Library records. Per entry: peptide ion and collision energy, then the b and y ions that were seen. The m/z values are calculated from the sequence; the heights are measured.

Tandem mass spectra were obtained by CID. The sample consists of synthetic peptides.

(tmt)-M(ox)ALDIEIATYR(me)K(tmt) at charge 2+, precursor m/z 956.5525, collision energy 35
376.276	20	y(1)
377.206	10	b(1)
448.243	4	b(2)
497.816	8	y(6)(2+)
546.393	7	y(2)
561.327	10	b(3)
562.337	2	y(7)(2+)
618.879	45	y(8)(2+)
676.354	51	b(4)
709.456	7	y(3)
732.935	7	y(10)(2+)
768.918	12	b(11)(2+)
789.438	16	b(5)
810.503	21	y(4)
881.541	41	y(5)
918.480	27	b(6)
994.625	47	y(6)
1031.564	13	b(7)
1102.602	9	b(8)
1123.667	26	y(7)
1203.649	2	b(9)
1236.751	100	y(8)
1351.778	22	y(9)
1366.713	1	b(10)
1464.862	11	y(10)
1535.899	15	y(11)
1536.829	15	b(11)

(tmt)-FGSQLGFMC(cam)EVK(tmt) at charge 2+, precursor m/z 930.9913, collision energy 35
376.276	46	y(1)
377.239	19	b(1)
434.260	11	b(2)
475.344	33	y(2)
521.292	17	b(3)
604.387	13	y(3)
606.820	1	y(8)(2+)
649.351	71	b(4)
670.849	2	y(9)(2+)
742.876	1	y(11)(2+)
762.435	46	b(5)
764.417	39	y(4)
819.456	40	b(6)
895.458	47	y(5)
966.525	39	b(7)
1042.526	25	y(6)
1097.565	28	b(8)
1099.548	100	y(7)
1212.632	42	y(8)
1257.596	11	b(9)
1340.690	9	y(9)
1386.638	39	b(10)
1427.722	11	y(10)
1484.744	30	y(11)
1485.707	48	b(11)

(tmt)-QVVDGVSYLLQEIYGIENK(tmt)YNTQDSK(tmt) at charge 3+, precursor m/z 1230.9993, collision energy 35
358.229	4	b(1)
376.276	4	y(1)
457.297	8	b(2)
463.308	28	y(2)
542.777	1	y(7)(2+)
556.366	8	b(3)
578.335	4	y(3)
671.393	51	b(4)
706.393	6	y(4)
721.406	3	y(8)(2+)
728.414	6	b(5)
778.428	12	y(9)(2+)
807.441	5	y(5)
827.482	18	b(6)
842.949	9	y(10)(2+)
899.491	5	y(11)(2+)
914.514	12	b(7)
921.484	8	y(6)
928.002	20	y(12)(2+)
1009.533	26	y(13)(2+)
1066.075	29	y(14)(2+)
1077.578	11	b(8)
1084.547	24	y(7)
1130.597	11	y(15)(2+)
1190.662	27	b(9)
1194.626	31	y(16)(2+)
1251.168	7	y(17)(2+)
1303.746	26	b(10)
1307.710	15	y(18)(2+)
1385.757	14	b(20)(2+)
1389.242	11	y(19)(2+)
1431.804	9	b(11)
1432.758	35	y(20)(2+)
1441.805	4	y(8)
1442.778	9	b(21)(2+)
1482.292	3	y(21)(2+)
1493.302	5	b(22)(2+)
1510.803	100	y(22)(2+)
1555.848	12	y(9)
1557.332	9	b(23)(2+)
1560.847	14	b(12)
1568.316	15	y(23)(2+)
1614.845	91	b(24)(2+)
1617.850	27	y(24)(2+)
1658.361	13	b(25)(2+)
1667.385	13	y(25)(2+)
1673.931	8	b(13)
1684.891	14	y(10)
1797.975	4	y(11)
1836.995	10	b(14)
1854.996	18	y(12)
1894.016	2	b(15)

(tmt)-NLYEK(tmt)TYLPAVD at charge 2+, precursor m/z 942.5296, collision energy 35
344.213	2	b(1)
401.203	6	y(4)
457.297	3	b(2)
514.287	2	y(5)
604.358	7	b(6)(2+)
620.361	2	b(3)
677.350	3	y(6)
685.890	27	b(7)(2+)
742.432	100	b(8)(2+)
749.403	3	b(4)
790.958	6	b(9)(2+)
826.477	25	b(10)(2+)
876.011	50	b(11)(2+)
1106.661	2	b(5)
1135.656	2	y(8)
1207.709	2	b(6)
1264.699	1	y(9)
1370.772	9	b(7)
1427.762	2	y(10)
1483.856	19	b(8)
1540.846	2	y(11)

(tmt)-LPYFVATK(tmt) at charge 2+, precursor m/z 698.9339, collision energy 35
343.254	41	b(1)
376.276	10	y(1)
477.323	9	y(2)
479.284	1	y(6)(2+)
527.810	2	y(7)(2+)
548.361	17	y(3)
603.370	4	b(3)
647.429	11	y(4)
750.439	8	b(4)
794.497	8	y(5)
849.507	8	b(5)
920.544	4	b(6)
957.561	3	y(6)
1021.592	3	b(7)
1054.613	100	y(7)

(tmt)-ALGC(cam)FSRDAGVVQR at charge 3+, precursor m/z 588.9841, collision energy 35
175.119	7	y(1)
251.161	3	y(4)(2+)
301.207	12	b(1)
303.178	5	y(2)
402.246	12	y(3)
414.291	12	b(2)
450.754	3	y(8)(2+)
471.313	11	b(3)
494.270	7	y(9)(2+)
501.314	8	y(4)
511.276	23	b(7)(2+)
558.336	49	y(5)
567.804	17	y(10)(2+)
568.790	56	b(8)(2+)
604.308	8	b(9)(2+)
629.373	72	y(6)
631.344	33	b(4)
632.819	37	b(10)(2+)
647.820	3	y(11)(2+)
676.330	8	y(12)(2+)
682.353	72	b(11)(2+)
731.887	100	b(12)(2+)
732.872	48	y(13)(2+)
744.400	33	y(7)
778.412	17	b(5)
795.917	99	b(13)(2+)
865.444	9	b(6)
1264.631	1	b(10)
1363.699	3	b(11)
1462.767	1	b(12)

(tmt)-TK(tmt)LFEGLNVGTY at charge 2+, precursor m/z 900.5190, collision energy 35
331.218	1	b(1)
553.262	1	y(5)
567.850	6	b(6)(2+)
624.392	23	b(7)(2+)
681.413	82	b(8)(2+)
688.476	5	b(2)
723.367	3	y(7)
730.948	100	b(9)(2+)
735.414	2	y(11)(2+)
759.458	62	b(10)(2+)
801.560	32	b(3)
809.982	52	b(11)(2+)
852.410	2	y(8)
948.628	9	b(4)
1077.671	15	b(5)
1134.692	5	b(6)
1247.776	11	b(7)
1361.819	7	b(8)
1460.888	2	b(9)

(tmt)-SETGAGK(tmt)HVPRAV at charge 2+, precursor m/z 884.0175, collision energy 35
317.202	10	b(1)
339.706	2	y(6)(2+)
345.224	7	y(3)
442.277	97	y(4)
446.245	25	b(2)
541.346	26	y(5)
545.319	5	b(7)(2+)
547.292	31	b(3)
582.364	6	y(9)(2+)
604.314	28	b(4)
610.875	10	y(10)(2+)
613.848	54	b(8)(2+)
661.399	83	y(11)(2+)
663.383	100	b(9)(2+)
675.351	15	b(5)
678.405	34	y(6)
725.920	31	y(12)(2+)
732.373	9	b(6)
789.959	67	b(11)(2+)
825.478	71	b(12)(2+)
1035.662	16	y(7)
1089.630	34	b(7)
1092.684	29	y(8)
1163.721	7	y(9)
1220.743	38	y(10)
1226.689	84	b(8)
1321.790	36	y(11)
1325.758	77	b(9)
1450.833	11	y(12)
1578.912	3	b(11)

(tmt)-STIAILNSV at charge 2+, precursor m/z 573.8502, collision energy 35
205.118	2	y(2)
319.161	4	y(3)
432.245	11	y(4)
531.334	5	b(3)
545.329	100	y(5)
602.371	5	b(4)
616.366	2	y(6)
715.455	26	b(5)
828.539	13	b(6)
942.582	6	b(7)

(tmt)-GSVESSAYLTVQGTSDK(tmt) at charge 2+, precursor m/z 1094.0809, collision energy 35
374.224	19	b(2)
376.276	69	y(1)
473.292	20	b(3)
491.303	12	y(2)
578.335	14	y(3)
589.335	2	y(9)(2+)
602.335	45	b(4)
670.867	29	y(10)(2+)
679.382	12	y(4)
689.367	21	b(5)
706.385	4	y(11)(2+)
736.404	35	y(5)
749.901	4	y(12)(2+)
776.399	32	b(6)
793.417	12	y(13)(2+)
847.436	100	b(7)
857.938	3	y(14)(2+)
864.462	37	y(6)
907.473	6	y(15)(2+)
950.989	6	y(16)(2+)
963.531	33	y(7)
1010.499	64	b(8)
1064.578	70	y(8)
1123.583	41	b(9)
1177.663	30	y(9)
1224.631	35	b(10)
1323.699	12	b(11)
1340.726	35	y(10)
1411.763	19	y(11)
1451.758	14	b(12)
1498.795	17	y(12)
1508.779	3	b(13)
1585.827	20	y(13)
1609.827	3	b(14)
1696.859	4	b(15)
1714.870	9	y(14)
1811.886	46	b(16)
1813.938	3	y(15)
1900.970	2	y(16)